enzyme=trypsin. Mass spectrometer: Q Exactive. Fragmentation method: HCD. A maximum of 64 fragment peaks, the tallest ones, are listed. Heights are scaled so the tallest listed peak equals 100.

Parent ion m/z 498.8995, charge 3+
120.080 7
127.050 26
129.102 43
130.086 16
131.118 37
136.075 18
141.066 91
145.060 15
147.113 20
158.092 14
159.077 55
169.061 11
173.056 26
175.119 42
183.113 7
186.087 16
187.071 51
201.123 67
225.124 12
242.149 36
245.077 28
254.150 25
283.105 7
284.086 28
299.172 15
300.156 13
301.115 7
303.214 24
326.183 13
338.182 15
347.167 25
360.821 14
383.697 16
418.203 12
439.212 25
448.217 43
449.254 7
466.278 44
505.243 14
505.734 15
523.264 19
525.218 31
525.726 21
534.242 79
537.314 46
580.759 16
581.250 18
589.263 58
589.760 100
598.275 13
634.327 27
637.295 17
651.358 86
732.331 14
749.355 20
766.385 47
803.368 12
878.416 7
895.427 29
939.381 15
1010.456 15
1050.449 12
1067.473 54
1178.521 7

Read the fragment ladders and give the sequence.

The precursor appears at m/z 498.8995 with charge 3+; its neutral mass is 1493.677 Da.

Starting from water plus a proton (19.018), the y series reads from the C-terminus:
y1 147.113: +128.095 = K
y2 303.214: +156.101 = R
y3 466.278: +163.064 = Y
y4 537.314: +71.036 = A
y5 651.358: +114.044 = N
y6 766.385: +115.027 = D
y7 895.427: +129.042 = E
y8 1010.456: +115.029 = D
y9 1067.473: +57.017 = G
From the final y ion to the whole peptide (MH+): 427.21 = a gap of unknown composition

b ladder as read from the N-terminus, with a proton (1.007) as the base:
b? 187.071: +186.064 = a gap that may be W, or A + D, or E + G (this step gives no order)
b? 300.156: +113.085 = L/I

The complement of y 1067.473 lies 128.06 from b 300.156: Q

Combined: <186.064>LQGDEDNAYRK. These steps give only the mass of each gap. I and L are not distinguished.

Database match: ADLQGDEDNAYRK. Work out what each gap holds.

186.064 Da is AD, whose residues add up to 186.064.
Peptide mass: 1493.675 Da (calculated).

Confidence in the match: 99%
Ions assigned: y1-H2O = 129.102, y1-NH3 = 130.086, immonium Y = 136.075, int(GD-CO) = 145.060, y1 = 147.113, int(QG-CO) = 158.092, a2 = 159.077, b2-H2O = 169.061, int(GD) = 173.056, int(QG) = 186.087, b2 = 187.071, int(LQ) = 242.149, int(DE) = 245.077, int(LQG) = 299.172, b3 = 300.156, int(QGD) = 301.115, y2 = 303.214, y5^2 = 326.183, y6^2 = 383.697, y7-H2O^2 = 439.212, y7^2 = 448.217, y3-NH3 = 449.254, y3 = 466.278, y8^2 = 505.734, y9-NH3^2 = 525.726, y9^2 = 534.242, y4 = 537.314, y10-H2O^2 = 589.263, y10-NH3^2 = 589.760, y10^2 = 598.275, y5-NH3 = 634.327, y5 = 651.358, y6-NH3 = 749.355, y6 = 766.385, y7 = 895.427, y8 = 1010.456, y9-NH3 = 1050.449, y9 = 1067.473